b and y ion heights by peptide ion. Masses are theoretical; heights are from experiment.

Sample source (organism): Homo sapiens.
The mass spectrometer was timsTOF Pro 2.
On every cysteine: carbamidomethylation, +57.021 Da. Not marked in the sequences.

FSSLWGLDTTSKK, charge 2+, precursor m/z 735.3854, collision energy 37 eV
[
235.11 : 118 = b2
322.14 : 999 = b3
362.24 : 335 = y3
435.22 : 423 = b4
906.44 : 282 = b8
1035.55 : 288 = y9
1148.63 : 76 = y10
1235.66 : 170 = y11
]

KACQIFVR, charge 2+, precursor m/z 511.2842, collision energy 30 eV
[
274.19 : 39 = y2
360.17 : 272 = b3
421.26 : 292 = y3
488.23 : 142 = b4
534.34 : 272 = y4
601.31 : 174 = b5
662.40 : 269 = y5
748.38 : 201 = b6
822.43 : 715 = y6
893.47 : 999 = y7
]

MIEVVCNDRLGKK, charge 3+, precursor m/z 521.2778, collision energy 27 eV
[
245.13 : 566 = b2
275.21 : 117 = y2
332.23 : 408 = y3
374.17 : 83 = b3
445.31 : 92 = y4
495.76 : 566 = y8++
545.30 : 999 = y9++
594.83 : 300 = y10++
601.41 : 216 = y5
659.35 : 308 = y11++
715.89 : 691 = y12++
830.48 : 450 = y7
990.51 : 375 = y8
1089.58 : 100 = y9
]

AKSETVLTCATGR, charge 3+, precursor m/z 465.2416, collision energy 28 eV
[
232.14 : 960 = y2
333.19 : 807 = y3
404.23 : 500 = y4
517.26 : 538 = b5
564.26 : 999 = y5
665.30 : 711 = y6
778.39 : 884 = y7
]

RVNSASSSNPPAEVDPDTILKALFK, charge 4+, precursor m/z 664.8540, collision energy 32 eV
[
351.68 : 999 = b7++
360.24 : 490 = y6++
370.22 : 421 = b3
395.20 : 98 = b8++
452.22 : 646 = b9++
457.25 : 382 = b4
467.31 : 264 = y8++
478.30 : 98 = y4
528.29 : 431 = b5
573.35 : 685 = y10++
584.79 : 353 = b12++
606.40 : 333 = y5
615.32 : 98 = b6
630.86 : 255 = y11++
702.35 : 411 = b7
719.48 : 392 = y6
744.92 : 323 = y13++
780.44 : 215 = y14++
789.38 : 598 = b8
828.96 : 646 = y15++
832.57 : 98 = y7
877.49 : 685 = y16++
903.43 : 627 = b9
934.51 : 108 = y17++
1145.69 : 509 = y10
1260.72 : 98 = y11
1359.79 : 225 = y12
]

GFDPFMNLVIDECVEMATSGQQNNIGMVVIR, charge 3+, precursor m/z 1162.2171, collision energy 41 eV
[
320.12 : 432 = b3
387.27 : 895 = y3
486.34 : 567 = y4
572.32 : 194 = y10++
674.40 : 313 = y6
922.41 : 626 = b8
1021.48 : 343 = b9
1232.59 : 820 = y22++
1282.12 : 999 = y23++
1378.63 : 477 = b12
]

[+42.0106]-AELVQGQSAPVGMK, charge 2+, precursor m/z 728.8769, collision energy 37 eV
[
243.10 : 999 = b2
335.17 : 173 = y3
356.18 : 267 = b3
434.24 : 136 = y4
455.25 : 235 = b4
531.30 : 408 = y5
602.33 : 173 = y6
640.33 : 173 = b6
689.37 : 58 = y7
855.42 : 52 = b8
874.45 : 110 = y9
1002.50 : 241 = y10
1101.57 : 125 = y11
1122.58 : 214 = b11
]

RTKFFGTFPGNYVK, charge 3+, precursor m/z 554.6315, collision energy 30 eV
[
339.18 : 174 = y6++
419.73 : 191 = b7++
493.27 : 513 = b8++
533.32 : 235 = b4
570.30 : 113 = b10++
580.31 : 182 = y5
627.32 : 999 = b11++
677.36 : 365 = y6
680.39 : 339 = b5
824.43 : 87 = y7
838.46 : 96 = b7
982.50 : 87 = y9
1253.64 : 261 = b11
1276.64 : 356 = y11
]

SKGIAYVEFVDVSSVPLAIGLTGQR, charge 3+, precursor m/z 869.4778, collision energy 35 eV
[
360.20 : 201 = y3
386.24 : 285 = b4
424.73 : 298 = b8++
457.28 : 272 = b5
461.25 : 311 = y4
513.31 : 979 = y10++
562.84 : 175 = y11++
574.33 : 311 = y5
605.31 : 428 = b11++
620.34 : 169 = b6
631.35 : 999 = y6
649.88 : 506 = y13++
654.85 : 311 = b12++
698.36 : 344 = b13++
699.41 : 156 = y14++
719.41 : 279 = b7
741.88 : 311 = b14++
744.44 : 253 = y7
791.41 : 363 = b15++
815.47 : 331 = y8
848.45 : 311 = b8
896.48 : 65 = b17++
928.56 : 65 = y9
988.54 : 240 = b19++
995.52 : 285 = b9
1025.61 : 668 = y10
1073.59 : 65 = b21++
1075.58 : 78 = y20++
1094.59 : 331 = b10
1124.68 : 130 = y11
1209.61 : 143 = b11
1211.71 : 162 = y12
1298.74 : 324 = y13
1308.68 : 195 = b12
1397.81 : 71 = y14
1482.75 : 305 = b14
1581.82 : 415 = b15
]

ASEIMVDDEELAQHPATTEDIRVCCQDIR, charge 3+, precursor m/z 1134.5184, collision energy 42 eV
[
288.12 : 446 = b3
288.20 : 968 = y2
532.24 : 430 = b5
917.43 : 784 = y15++
1034.46 : 584 = b19++
1049.99 : 753 = y17++
1142.05 : 753 = y19++
1276.10 : 184 = b23++
1303.57 : 784 = b12
1386.12 : 999 = y23++
1435.66 : 692 = y24++
1568.69 : 169 = b14
]

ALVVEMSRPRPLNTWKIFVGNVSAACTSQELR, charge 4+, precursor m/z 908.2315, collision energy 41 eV
[
284.20 : 605 = b3
288.20 : 631 = y2
518.25 : 513 = y9++
545.30 : 776 = y4
611.30 : 342 = y11++
632.34 : 131 = y5
732.41 : 631 = b13++
733.38 : 999 = y6
893.41 : 158 = y7
940.02 : 276 = b16++
964.45 : 683 = y8
996.56 : 302 = b17++
1035.49 : 289 = y9
1070.10 : 579 = b18++
1119.63 : 368 = b19++
1122.52 : 342 = y10
1221.59 : 539 = y11
1333.73 : 355 = b24++
1335.63 : 276 = y12
1392.65 : 933 = y13
]

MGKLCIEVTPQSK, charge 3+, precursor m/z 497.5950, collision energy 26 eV
[
459.26 : 473 = y4
659.37 : 386 = y6
680.37 : 754 = y12++
703.36 : 245 = b6
832.41 : 999 = b7
901.50 : 193 = y8
]